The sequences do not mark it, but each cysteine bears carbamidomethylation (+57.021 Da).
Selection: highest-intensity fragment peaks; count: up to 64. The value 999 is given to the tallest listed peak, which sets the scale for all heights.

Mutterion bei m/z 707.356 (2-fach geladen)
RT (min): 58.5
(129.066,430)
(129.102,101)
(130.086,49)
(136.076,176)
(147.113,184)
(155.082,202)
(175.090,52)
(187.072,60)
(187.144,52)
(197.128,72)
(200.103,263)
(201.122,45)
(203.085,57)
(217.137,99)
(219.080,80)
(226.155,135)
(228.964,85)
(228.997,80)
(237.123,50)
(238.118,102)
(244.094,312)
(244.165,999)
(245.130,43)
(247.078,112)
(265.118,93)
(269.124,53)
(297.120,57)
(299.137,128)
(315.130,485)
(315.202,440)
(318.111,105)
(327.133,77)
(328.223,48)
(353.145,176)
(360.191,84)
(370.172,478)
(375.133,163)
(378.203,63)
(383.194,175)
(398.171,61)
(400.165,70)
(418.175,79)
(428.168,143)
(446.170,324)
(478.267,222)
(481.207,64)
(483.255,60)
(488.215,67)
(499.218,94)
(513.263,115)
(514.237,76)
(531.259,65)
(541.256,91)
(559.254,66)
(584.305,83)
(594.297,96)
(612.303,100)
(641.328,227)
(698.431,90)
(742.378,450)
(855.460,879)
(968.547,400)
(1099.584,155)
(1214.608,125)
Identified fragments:
y(1)	147.11
y(2)	244.17
y(3)	315.20
y(4)	478.27
y(5)	641.33
y(6)	742.38
y(7)	855.46
y(8)	968.55
y(9)	1099.58
y(10)	1214.61
b(2)	129.07
b(3)	200.10
b(4)	315.13
b(5)	446.17
b(6)	559.25
y(1)-H2O	129.10
y(1)-NH3	130.09
y(2)-H2O	226.16
b(4)-H2O	297.12
a(5)	418.18
a(6)	531.26
int AD	187.07
int MI-CO	217.14
int TY-CO	237.12
int GAD	244.09
int MI	245.13
int TY	265.12
int YY-CO	299.14
int ADM	318.11
int YY	327.13
int ILT	328.22
int LTY-H2O	360.19
int GADM	375.13
int LTY	378.20
int YYA	398.17
int TYYA	499.22
immonium Y	136.08
Rank 1: AGADMILTYYAPK
Confidence in the match: 0.99
Modifications: none
Molecular formula: C65H100N14O19S
Intensity explained: 73%
Precursor neutral mass: 1412.697 Da

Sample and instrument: Sample conditions: organism: Metallosphaera javensis; material: whole cells; treatment: none (host monoculture). Proteins were cut into peptides with trypsin. Mass spectrometer: Orbitrap Exploris 480. Fragmentation method: HCD.